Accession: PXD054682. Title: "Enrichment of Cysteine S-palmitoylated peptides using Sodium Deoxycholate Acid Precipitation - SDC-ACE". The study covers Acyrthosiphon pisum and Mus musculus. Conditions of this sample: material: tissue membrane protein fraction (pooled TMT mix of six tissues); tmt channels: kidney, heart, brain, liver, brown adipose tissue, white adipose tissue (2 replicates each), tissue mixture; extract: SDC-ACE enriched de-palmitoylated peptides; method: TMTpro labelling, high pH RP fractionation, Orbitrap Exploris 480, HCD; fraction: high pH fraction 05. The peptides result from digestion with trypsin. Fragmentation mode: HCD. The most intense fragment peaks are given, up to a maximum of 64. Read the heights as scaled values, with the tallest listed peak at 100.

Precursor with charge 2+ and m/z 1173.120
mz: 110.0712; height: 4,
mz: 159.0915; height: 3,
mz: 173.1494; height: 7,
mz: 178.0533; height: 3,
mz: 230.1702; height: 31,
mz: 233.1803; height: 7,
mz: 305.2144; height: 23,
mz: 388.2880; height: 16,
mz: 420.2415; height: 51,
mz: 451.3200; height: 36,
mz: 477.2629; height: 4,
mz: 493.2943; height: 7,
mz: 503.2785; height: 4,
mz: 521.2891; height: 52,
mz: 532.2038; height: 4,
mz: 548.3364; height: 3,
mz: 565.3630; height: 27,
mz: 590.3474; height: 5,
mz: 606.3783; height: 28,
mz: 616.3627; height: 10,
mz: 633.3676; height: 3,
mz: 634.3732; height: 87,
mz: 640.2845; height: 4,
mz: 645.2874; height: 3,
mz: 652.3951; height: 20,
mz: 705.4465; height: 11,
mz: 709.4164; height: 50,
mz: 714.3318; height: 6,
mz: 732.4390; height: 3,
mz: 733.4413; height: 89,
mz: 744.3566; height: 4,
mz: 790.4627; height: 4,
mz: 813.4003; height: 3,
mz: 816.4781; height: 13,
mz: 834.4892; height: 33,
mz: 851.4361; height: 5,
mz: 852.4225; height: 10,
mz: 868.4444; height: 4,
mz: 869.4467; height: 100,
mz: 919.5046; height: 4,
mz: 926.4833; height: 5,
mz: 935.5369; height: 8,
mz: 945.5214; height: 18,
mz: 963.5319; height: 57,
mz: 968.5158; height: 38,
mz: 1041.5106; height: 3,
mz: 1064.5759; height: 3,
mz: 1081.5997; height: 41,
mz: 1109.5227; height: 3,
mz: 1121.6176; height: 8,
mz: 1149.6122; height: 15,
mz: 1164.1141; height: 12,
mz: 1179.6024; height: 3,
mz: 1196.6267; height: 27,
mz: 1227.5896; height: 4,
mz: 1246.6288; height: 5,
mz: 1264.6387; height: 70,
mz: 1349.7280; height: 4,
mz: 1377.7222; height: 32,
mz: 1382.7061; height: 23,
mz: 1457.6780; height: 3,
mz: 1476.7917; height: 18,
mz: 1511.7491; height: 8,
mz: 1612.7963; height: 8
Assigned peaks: 451.3200 -> y1 | 565.3630 -> y2 | 652.3951 -> y3 | 709.4164 -> y4 | 869.4467 -> y5 | 968.5158 -> y6 | 1081.5997 -> y7 | 1196.6267 -> y8 | 1382.7061 -> y9 | 1511.7491 -> y10 | 1612.7963 -> y11 | 420.2415 -> b1 | 521.2891 -> b2 | 634.3732 -> b3 | 733.4413 -> b4 | 834.4892 -> b5 | 963.5319 -> b6 | 1149.6122 -> b7 | 1264.6387 -> b8 | 1377.7222 -> b9 | 1476.7917 -> b10 | 548.3364 -> y2-NH3 | 851.4361 -> y5-H2O | 852.4225 -> y5-NH3 | 1064.5759 -> y7-NH3 | 1179.6024 -> y8-NH3 | 503.2785 -> b2-H2O | 616.3627 -> b3-H2O | 816.4781 -> b5-H2O | 945.5214 -> b6-H2O | 1246.6288 -> b8-H2O | 493.2943 -> a2 | 606.3783 -> a3 | 705.4465 -> a4 | 935.5369 -> a6 | 1121.6176 -> a7 | 1349.7280 -> a9 | 1164.1141 -> parent-H2O²⁺ | 532.2038 -> TEWD internal | 159.0915 -> immonium W | 305.2144 -> whole tag
ID: (+304.21)-DTIVTEWDLVC(+57.02)GSNK(+304.21)
Match probability: 0.99
Mods: a TMTpro tag on the N-terminus, carbamidomethylation on C11 and a TMTpro tag on K15; Elemental formula: C90[13C]14H167N21[15N]4O33S; Calculated monoisotopic mass: 2344.2230 Da; Intensity explained: 89%; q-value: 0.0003; Protein match: Organic anion transporter 3 (Slc22a8, O88909); Taxon: Mus musculus; Precursor neutral mass: 2344.225 Da